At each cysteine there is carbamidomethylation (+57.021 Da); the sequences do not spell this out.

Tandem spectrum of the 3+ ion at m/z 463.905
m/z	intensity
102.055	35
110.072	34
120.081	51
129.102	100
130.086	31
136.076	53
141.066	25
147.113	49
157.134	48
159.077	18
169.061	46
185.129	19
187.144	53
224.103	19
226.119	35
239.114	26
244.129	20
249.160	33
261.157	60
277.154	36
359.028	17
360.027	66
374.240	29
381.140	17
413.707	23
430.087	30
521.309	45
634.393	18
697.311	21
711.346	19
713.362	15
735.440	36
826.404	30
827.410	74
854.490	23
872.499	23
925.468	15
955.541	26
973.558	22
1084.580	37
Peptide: EGTETHTLFLNK
Confidence in the match: high
Lower-ranked matches: nothing close
Formula: C61H96N16O21
Calculated mass: 1388.6936 Da
Cleavages seen: 7 of 11
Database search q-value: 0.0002
From protein: Paraflagellar rod component (Tb10.26.0680, Q389K9)
Precursor neutral mass: 1388.693 Da
Residues whose order the peaks leave open: E1-T5
Peak labels: 102.06 [a1] | 110.07 [immonium H] | 120.08 [immonium F] | 129.10 [y1-H2O] | 130.09 [y1-NH3] | 147.11 [y1] | 159.08 [a2] | 169.06 [b2-H2O] | 239.11 [int TH] | 244.13 [y2-NH3] | 261.16 [y2] | 374.24 [y3] | 521.31 [y4] | 634.39 [y5] | 735.44 [y6] | 854.49 [y7-H2O] | 872.50 [y7] | 955.54 [y8-H2O] | 1084.58 [y9-H2O]

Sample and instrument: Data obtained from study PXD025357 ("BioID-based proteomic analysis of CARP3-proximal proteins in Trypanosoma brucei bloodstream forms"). Taxonomy: Trypanosoma brucei. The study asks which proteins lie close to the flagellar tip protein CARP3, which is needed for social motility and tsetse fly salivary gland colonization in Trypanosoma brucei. Sample conditions: material: cells; time: bloodstream form. The protein sample was treated with trypsin for digestion. Instrument for these spectra: Q Exactive. Processing: isotope clusters collapsed and converted to charge 1; other peaks left as measured.